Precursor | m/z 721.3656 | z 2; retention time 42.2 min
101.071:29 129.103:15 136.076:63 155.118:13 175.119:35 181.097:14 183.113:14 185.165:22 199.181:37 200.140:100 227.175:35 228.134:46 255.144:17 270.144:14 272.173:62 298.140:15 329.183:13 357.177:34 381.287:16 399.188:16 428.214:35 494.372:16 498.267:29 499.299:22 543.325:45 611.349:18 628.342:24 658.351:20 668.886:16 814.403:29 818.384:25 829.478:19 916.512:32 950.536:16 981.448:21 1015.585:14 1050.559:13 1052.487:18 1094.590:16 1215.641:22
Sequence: LLYAYC(+57.02)DATVPR [secure, 99%]
PTMs: carbamidomethylation on C6 | Molecular formula: C65H100N16O19S | Backbone bonds with an ion: 8 of 11
Peaks accounted for:
immonium Y: 136.076
y2: 272.173
y5: 543.325
a2: 199.181
y1: 175.119
b2: 227.175
y7: 818.384
y8: 981.448
y6: 658.351
y9: 1052.487
y2-NH3: 255.144

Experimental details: Sampled organism(s): Streptomyces peucetius subsp. caesius. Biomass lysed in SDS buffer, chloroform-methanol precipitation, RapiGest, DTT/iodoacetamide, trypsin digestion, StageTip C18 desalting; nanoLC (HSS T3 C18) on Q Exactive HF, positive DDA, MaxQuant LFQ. Protein cleavage by trypsin. These are HCD spectra acquired on Q Exactive HF.